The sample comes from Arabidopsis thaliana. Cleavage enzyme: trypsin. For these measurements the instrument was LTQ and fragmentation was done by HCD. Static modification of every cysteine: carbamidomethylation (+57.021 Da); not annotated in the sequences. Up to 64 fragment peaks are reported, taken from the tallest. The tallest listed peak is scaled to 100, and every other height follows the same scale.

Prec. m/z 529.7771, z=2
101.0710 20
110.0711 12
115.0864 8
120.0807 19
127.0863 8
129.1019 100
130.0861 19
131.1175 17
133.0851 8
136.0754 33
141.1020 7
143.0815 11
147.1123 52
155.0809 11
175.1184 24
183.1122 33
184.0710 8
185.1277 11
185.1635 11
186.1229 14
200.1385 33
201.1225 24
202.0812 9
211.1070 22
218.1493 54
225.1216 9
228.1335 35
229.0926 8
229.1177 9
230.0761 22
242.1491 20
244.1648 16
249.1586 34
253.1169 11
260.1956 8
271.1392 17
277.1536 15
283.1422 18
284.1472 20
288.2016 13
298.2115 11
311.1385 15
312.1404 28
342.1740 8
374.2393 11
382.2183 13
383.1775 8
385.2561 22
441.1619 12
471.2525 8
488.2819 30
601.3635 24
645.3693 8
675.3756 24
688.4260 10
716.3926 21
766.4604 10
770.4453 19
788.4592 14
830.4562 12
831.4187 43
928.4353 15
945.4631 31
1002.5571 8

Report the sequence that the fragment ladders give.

The precursor m/z of 529.7771 at charge 2+ translates to a neutral mass of 1057.540 Da.

y ladder (C-terminus first), start = water + proton (19.018):
y1 147.1123: +128.0945 = K
y2 260.1956: +113.0833 = L/I
y3 374.2393: +114.0437 = N
y4 488.2819: +114.0426 = N
y5 601.3635: +113.0816 = L/I
y6 716.3926: +115.0291 = D
y7 831.4187: +115.0261 = D
y8 945.4631: +114.0444 = N
Subtract the last y ion from the whole peptide (MH+): 113.08 = L/I

So the match is LNDDINNLK, and its mass works out to 1057.540 Da. Telling L from I takes more than these masses.

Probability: 99%
Annotated peaks:
  129.1019 y1-H2O
  130.0861 y1-NH3
  147.1123 y1
  200.1385 a2
  211.1070 b2-NH3
  228.1335 b2
  260.1956 y2
  342.1740 internal-INN
  374.2393 y3
  441.1619 b4-NH3
  471.2525 y4-NH3
  488.2819 y4
  601.3635 y5
  716.3926 y6
  831.4187 y7
  928.4353 y8-NH3
  945.4631 y8